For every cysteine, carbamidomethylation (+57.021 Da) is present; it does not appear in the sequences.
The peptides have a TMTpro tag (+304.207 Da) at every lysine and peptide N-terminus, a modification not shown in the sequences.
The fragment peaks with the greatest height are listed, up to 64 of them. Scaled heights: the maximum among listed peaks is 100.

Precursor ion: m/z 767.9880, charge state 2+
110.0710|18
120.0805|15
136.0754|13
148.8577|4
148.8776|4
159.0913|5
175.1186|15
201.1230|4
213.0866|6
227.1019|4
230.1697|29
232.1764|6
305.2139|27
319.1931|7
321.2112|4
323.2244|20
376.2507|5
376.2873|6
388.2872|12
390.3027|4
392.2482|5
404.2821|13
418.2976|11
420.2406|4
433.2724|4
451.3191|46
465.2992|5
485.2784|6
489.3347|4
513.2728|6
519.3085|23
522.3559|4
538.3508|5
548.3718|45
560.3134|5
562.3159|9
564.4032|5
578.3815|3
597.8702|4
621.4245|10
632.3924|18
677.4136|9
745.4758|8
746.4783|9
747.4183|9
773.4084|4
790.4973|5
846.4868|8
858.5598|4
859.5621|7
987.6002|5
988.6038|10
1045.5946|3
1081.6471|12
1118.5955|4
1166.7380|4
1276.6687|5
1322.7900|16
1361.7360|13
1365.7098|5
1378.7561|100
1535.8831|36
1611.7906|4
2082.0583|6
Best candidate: VDLILEPK - near certain
Modifications: only the fixed ones
Formula: C59[13C]14H125N11[15N]4O19
Theoretical neutral mass: 1533.9627 Da
Mass error: -0.8 ppm
Backbone bonds with an ion: 7 of 7
From protein: WASH complex subunit 2 (Washc2, Q6PGL7)
Residues: 168-175
Measured neutral mass: 1533.961 Da
Fragment matches:
- cleaved tag, 305.2139
- a1, 376.2873
- b1, 404.2821
- y1, 451.3191
- b2, 519.3085
- y2, 548.3718
- b3, 632.3924
- y3, 677.4136
- b4, 745.4758
- y4, 790.4973
- b5, 858.5598
- b6, 987.6002

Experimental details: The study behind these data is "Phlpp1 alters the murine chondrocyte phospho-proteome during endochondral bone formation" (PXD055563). The sample was obtained from Mus musculus. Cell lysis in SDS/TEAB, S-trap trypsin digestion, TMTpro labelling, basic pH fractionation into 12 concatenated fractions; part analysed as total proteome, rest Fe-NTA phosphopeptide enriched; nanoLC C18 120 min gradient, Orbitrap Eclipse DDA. Conditions of this sample: material: chondrocytes; extract: total protein (unenriched); fraction: 10. The sample was digested using trypsin.